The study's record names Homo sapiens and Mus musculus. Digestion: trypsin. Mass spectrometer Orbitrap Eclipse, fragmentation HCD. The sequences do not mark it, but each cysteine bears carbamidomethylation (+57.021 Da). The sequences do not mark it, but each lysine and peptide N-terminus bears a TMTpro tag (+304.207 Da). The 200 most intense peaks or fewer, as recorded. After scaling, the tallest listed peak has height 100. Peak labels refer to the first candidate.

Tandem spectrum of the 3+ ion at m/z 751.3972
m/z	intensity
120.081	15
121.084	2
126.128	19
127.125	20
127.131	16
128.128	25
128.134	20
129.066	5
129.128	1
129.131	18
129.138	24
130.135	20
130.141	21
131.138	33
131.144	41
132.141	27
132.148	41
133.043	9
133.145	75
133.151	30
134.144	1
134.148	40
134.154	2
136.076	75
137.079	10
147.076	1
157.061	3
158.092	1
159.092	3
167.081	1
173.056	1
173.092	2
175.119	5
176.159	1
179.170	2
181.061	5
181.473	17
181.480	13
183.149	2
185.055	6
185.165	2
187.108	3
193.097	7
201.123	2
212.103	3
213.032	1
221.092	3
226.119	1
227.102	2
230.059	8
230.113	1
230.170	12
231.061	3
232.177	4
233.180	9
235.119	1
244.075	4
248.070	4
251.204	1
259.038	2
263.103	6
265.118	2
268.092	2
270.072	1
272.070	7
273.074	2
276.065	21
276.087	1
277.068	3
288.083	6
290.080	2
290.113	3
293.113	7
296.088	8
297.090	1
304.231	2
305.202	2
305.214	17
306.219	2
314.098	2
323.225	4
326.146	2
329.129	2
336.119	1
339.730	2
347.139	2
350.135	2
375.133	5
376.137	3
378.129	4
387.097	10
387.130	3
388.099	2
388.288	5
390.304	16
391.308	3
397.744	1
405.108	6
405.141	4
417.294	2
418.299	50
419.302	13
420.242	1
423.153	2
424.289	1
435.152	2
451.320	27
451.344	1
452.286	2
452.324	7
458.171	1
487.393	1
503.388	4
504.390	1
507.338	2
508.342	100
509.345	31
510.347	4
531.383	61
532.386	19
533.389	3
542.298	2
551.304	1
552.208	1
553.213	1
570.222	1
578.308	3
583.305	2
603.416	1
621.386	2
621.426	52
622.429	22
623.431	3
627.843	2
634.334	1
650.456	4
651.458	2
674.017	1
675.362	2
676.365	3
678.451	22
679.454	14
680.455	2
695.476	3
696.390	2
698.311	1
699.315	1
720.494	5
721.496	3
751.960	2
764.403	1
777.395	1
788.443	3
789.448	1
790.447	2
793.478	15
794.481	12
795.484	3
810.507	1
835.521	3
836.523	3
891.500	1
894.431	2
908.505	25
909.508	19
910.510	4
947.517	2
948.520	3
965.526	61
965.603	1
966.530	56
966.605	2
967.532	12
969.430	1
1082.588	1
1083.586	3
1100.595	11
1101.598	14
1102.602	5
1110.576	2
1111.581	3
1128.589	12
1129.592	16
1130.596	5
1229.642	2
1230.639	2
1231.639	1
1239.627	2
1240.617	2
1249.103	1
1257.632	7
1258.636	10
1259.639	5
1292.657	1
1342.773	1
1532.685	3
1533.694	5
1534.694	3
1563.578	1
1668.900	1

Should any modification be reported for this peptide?
No reportable modification.

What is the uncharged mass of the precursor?
Result 2251.170 Da; calc: (m/z − 1.00728) × 3.

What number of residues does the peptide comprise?
Its length is 14 residues.

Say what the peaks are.
y1+ +K at 451.320 | y2+ +G at 508.342 | y3+ +L at 621.426 | y4+ +V at 720.494 | y5+ +D at 835.521 | b1+ +L at 418.299 | b2+ +L at 531.383 | b3+ +F at 678.451 | b4+ +D at 793.478 | b5+ +D at 908.505 | b6+ +G at 965.526 | b7+ +Y at 1128.589 | b8+ +E at 1257.632 | b10+ +CD at 1532.685 | y3-H2O+ at 603.416 | b6-H2O+ at 947.517 | b7-H2O+ at 1110.576 | b8-H2O+ at 1239.627 | a1+ at 390.304 | a2+ at 503.388 | a3+ at 650.456 | a7+ at 1100.595 | a8+ at 1229.642 | internal DG at 173.056 | internal GY-CO at 193.097 | internal GY at 221.092 | internal DD at 231.061 | internal CD-CO at 248.070 | internal FD at 263.103 | internal YE-CO at 265.118 | internal EC-H2O at 272.070 | internal CD at 276.065 | internal DDG at 288.083 | internal EC at 290.080 | internal YE at 293.113 | internal DGY at 336.119 | internal GYE at 350.135 | internal CDV at 375.133 | internal FDD at 378.129 | internal ECD-H2O at 387.097 | internal ECD at 405.108 | internal FDDG at 435.152 | immonium F at 120.081 | immonium C(cam) at 133.043 | immonium Y at 136.076 | intact tag at 305.214 | tag reporter at 126.128 | tag reporter at 127.125 | tag reporter at 127.131 | tag reporter at 128.128 | tag reporter at 128.134 | tag reporter at 129.128 | tag reporter at 129.131 | tag reporter at 129.138 | tag reporter at 130.135 | tag reporter at 130.141 | tag reporter at 131.138 | tag reporter at 131.144 | tag reporter at 132.141 | tag reporter at 132.148 | tag reporter at 133.145 | tag reporter at 133.151 | tag reporter at 134.144 | tag reporter at 134.148 | tag reporter at 134.154 | immonium F M+1 at 121.084 | immonium Y M+1 at 137.079 | internal EC-H2O M+1 at 273.074 | internal CD M+1 at 277.068 | intact tag M+1 at 306.219 | internal CDV M+1 at 376.137 | internal ECD-H2O M+1 at 388.099 | a1+ M+1 at 391.308 | b1+ M+1 at 419.302 | y1+ M+1 at 452.324 | a2+ M+1 at 504.390 | y2+ M+1 at 509.345 | y2+ M+2 at 510.347 | b2+ M+1 at 532.386 | b2+ M+2 at 533.389 | y3+ M+1 at 622.429 | y3+ M+2 at 623.431 | a3+ M+1 at 651.458 | b3+ M+1 at 679.454 | b3+ M+2 at 680.455 | y4+ M+1 at 721.496 | b4+ M+1 at 794.481 | b4+ M+2 at 795.484 | y5+ M+1 at 836.523 | b5+ M+1 at 909.508 | b5+ M+2 at 910.510 | b6+ M+1 at 966.530 | b6+ M+2 at 967.532 | a7+ M+1 at 1101.598 | a7+ M+2 at 1102.602 | b7-H2O+ M+1 at 1111.581 | b7+ M+1 at 1129.592 | b7+ M+2 at 1130.596 | a8+ M+1 at 1230.639 | a8+ M+2 at 1231.639 | b8+ M+1 at 1258.636 | b8+ M+2 at 1259.639 | b10+ M+1 at 1533.694 | b10+ M+2 at 1534.694

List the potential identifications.
LLFDDGYECDVLGK
Confidence: very high, 99%

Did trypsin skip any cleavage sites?
It has none.

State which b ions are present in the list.
b1, b2, b3, b4, b5, b6, b7, b8 and b10.